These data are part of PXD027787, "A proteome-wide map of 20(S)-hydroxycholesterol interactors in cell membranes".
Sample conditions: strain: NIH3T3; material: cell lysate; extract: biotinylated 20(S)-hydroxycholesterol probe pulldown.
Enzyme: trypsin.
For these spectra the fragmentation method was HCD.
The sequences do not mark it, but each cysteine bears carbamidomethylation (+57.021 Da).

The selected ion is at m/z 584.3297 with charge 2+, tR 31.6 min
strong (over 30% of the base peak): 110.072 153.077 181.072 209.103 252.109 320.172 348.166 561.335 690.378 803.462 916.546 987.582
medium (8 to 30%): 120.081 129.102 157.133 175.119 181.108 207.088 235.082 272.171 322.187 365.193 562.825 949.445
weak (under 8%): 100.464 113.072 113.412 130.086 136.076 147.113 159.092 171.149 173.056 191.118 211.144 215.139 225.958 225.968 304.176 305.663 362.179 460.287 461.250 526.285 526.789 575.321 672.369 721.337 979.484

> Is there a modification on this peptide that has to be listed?
Yes, modified as follows: carbamylation on the N-terminus.

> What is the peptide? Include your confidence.
[Carbamyl]-HALLETALTR
Probability correct: 90%

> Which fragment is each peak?
immonium H = 110.072, a1 = 153.077, y1 = 175.119, b1 = 181.072, internal-LT = 215.139, b2 = 252.109, b3 = 365.193, y4 = 460.287, y5 = 561.335, p-18^2+ = 575.321, y6-18 = 672.369, y6 = 690.378, y7 = 803.462, y8 = 916.546, y9 = 987.582

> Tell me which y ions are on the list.
y1, y4, y5, y6, y7, y8 and y9.